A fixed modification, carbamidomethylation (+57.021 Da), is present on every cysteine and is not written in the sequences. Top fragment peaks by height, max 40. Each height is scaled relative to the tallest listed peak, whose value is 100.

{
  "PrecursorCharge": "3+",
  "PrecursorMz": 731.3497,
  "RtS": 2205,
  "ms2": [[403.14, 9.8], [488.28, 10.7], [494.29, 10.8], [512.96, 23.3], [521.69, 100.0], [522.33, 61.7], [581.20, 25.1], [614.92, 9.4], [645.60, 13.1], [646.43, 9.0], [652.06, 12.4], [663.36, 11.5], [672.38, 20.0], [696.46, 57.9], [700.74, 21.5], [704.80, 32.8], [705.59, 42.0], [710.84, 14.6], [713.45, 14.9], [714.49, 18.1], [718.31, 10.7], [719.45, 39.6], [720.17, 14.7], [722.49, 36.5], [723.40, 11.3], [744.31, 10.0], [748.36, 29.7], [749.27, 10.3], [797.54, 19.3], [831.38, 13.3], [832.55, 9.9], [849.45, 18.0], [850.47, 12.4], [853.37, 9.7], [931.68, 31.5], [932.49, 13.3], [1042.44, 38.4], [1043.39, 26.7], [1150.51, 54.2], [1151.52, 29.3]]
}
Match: QFVIFLTDGEPNSYSGFDR
Posterior probability: 0.99
Modified residues: none | Molecular formula: C100H142N24O32 | Mass error: +2.3 ppm | Matched intensity: 52% | Residues whose order the peaks leave open: Q1-I4, F5-L6, G9-E10, P11-N12, G16-R19
Labelled peaks:
521.69 y9++
1150.51 b10
1042.44 y9
722.49 y13++
748.36 b6
1151.52 b10 13C
1043.39 y9 13C
581.20 y5
672.38 y12++ or b12-H2O++
797.54 b14-H2O++
849.45 b7
831.38 y7
850.47 b7 13C
663.36 y12-H2O++
494.29 y4
488.28 b4
749.27 b6 13C
744.31 y6
853.37 y15++
614.92 y11++

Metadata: Source organism: Eubacterium limosum. Sample conditions: strain: ATCC 8486; genome: CP019962.1; material: cells; treatment: gamma-butyrobetaine as growth substrate; dose: 50 mM; medium: defined anaerobic low salt medium. The enzyme used for digestion was trypsin. The instrument used was Orbitrap Fusion. MS2 resolution: low (0.5 m/z tolerance).